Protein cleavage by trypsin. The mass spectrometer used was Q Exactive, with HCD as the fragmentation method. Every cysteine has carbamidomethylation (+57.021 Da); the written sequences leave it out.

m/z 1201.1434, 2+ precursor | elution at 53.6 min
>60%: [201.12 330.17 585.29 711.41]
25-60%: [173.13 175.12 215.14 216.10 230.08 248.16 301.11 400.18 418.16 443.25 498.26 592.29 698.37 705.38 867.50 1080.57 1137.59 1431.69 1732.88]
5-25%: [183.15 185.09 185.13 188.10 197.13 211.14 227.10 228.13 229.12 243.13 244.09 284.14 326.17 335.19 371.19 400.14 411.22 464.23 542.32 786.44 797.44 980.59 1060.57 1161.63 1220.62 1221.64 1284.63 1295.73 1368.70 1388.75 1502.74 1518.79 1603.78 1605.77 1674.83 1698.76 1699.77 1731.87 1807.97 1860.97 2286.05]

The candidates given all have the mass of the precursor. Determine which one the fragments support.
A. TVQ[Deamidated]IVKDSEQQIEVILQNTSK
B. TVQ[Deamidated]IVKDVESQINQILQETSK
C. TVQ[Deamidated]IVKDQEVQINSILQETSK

B
Number of matched b and y ions: 6 for A, 11 for B and 9 for C.

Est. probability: 0.99
Labelled peaks: a2+ (173.13), b2+ (201.12), b3+ (330.17), y3+ (335.19), LQE internal (371.19), b4+ (443.25), y4+ (464.23), b5+ (542.32), y5+ (592.29), y6+ (705.38), y9+ (1060.57), y12+ (1388.75), y15+ (1731.87), y15+ isotope (1732.88)